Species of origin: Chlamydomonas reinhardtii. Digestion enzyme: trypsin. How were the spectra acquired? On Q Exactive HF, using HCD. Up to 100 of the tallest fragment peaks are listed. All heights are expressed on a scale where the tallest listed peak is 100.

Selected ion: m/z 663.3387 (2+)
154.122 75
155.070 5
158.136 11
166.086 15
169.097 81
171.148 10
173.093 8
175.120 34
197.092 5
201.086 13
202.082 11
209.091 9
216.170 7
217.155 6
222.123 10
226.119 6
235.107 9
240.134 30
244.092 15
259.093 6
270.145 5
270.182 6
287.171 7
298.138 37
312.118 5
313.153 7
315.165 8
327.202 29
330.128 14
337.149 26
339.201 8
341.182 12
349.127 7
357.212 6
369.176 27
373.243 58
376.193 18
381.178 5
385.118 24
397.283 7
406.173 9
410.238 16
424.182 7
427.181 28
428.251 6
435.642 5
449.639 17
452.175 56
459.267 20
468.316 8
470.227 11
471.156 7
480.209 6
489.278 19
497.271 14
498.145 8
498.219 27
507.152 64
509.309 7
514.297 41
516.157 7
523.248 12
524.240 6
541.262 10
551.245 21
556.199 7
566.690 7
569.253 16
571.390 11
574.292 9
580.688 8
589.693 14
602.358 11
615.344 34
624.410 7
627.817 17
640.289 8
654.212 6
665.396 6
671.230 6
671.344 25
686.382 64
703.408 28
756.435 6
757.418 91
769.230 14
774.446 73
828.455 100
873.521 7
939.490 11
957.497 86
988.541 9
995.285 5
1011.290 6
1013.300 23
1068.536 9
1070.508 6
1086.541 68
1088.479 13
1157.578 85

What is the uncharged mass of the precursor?
M = (m/z − 1.00728) × 2 = 1324.663 Da.

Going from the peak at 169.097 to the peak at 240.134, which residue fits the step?
Gap 71.037: alanine (A), residue mass 71.037.

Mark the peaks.
y1 +R	175.120
y4 +PLE	514.297
y5 +T	615.344
y6 +A	686.382
y7 +A	757.418
y8 +A	828.455
y9 +E	957.497
y10 +E	1086.541
y11 +A	1157.578
y12²⁺ +P	627.817
b2 +AP	169.097
b3 +A	240.134
b4 +E	369.176
b5 +E	498.219
b6 +A	569.253
b7 +A	640.289
y4-NH3	497.271
y9-H2O	939.490
y10-H2O	1068.536
b3-H2O	222.123
b5-H2O	480.209
b6-H2O	551.245
a4	341.182
a5	470.227
a6	541.262
int AT	173.093
int AE	201.086
int EE	259.093
int ATP	270.145
int PAE	298.138
int AEE-H2O	312.118
int AAAT	315.165
int AEE	330.128
int PAEE	427.181

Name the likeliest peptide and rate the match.
APAEEAAATPLER - very high